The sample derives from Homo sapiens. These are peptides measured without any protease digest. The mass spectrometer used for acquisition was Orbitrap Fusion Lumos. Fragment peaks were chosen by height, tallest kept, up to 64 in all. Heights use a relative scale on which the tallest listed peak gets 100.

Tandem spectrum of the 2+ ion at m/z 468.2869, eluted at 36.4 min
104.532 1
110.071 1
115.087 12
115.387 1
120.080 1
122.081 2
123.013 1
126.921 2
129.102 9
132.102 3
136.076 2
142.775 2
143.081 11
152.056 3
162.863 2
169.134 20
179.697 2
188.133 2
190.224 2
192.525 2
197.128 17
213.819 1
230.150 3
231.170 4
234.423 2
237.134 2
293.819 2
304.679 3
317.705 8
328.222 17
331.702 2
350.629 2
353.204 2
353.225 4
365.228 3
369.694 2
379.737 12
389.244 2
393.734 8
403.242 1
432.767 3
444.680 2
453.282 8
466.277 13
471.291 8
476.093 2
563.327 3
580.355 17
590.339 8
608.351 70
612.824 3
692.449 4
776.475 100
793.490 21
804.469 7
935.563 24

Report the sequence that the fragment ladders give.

Converting the precursor at m/z 468.2869 (2+) to neutral mass gives 934.559 Da.

y series, C-terminal end first, starting from the mass of water plus a proton (19.018):
y1 132.102: +113.084 = L/I
y2 231.170: +99.068 = V
y3 328.222: +97.052 = P
y? 692.449: +364.227 = a stretch of undetermined residues
y? 793.490: +101.041 = T
Step from the final y ion to the whole peptide (MH+): 142.08 = a mass that would fit A + A

b series (read from the N-terminus; start 1.007, a proton):
b2 143.081: +142.074 = a mass that would fit A + A
b? 471.291: +328.210 = a stretch of undetermined residues
b? 608.351: +137.060 = H
b? 804.469: +196.118 = a gap that fits P + V (order open)
Final b -> MH+ less water: 113.09 = L/I

b 471.291 plus y 692.449 differs from the neutral mass plus two protons by 227.17 = a gap that fits K + V (order open)

Combined: <gap 142.074>T<gap 227.17>HPVL. These steps give only the mass of each gap. Any L could be I.

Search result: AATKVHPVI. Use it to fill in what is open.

AA weighs 142.074, for the gap of 142.074.
KV weighs 227.163, for the gap of 227.17.
Total: 934.560 Da calculated, 934.559 Da from the precursor.

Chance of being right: 99%
Fragment annotation: 776.475 = a8+; 608.351 = b6+; 935.563 = parent+; 793.490 = y7+; 169.134 = int PV-CO; 328.222 = y3+; 197.128 = int PV; 580.355 = a6+; 466.277 = int TKVH; 115.087 = a2+; 143.081 = b2+; 453.282 = b5-H2O+; 393.734 = b8-H2O++; 471.291 = b5+; 590.339 = b6-H2O+; 804.469 = b8+; 231.170 = y2+; 692.449 = y6+; 230.150 = int TK; 132.102 = y1+; 432.767 = y8++; 304.679 = b6++; 365.228 = int KVH; 353.204 = b7++; 237.134 = int VH; 110.071 = Imm-H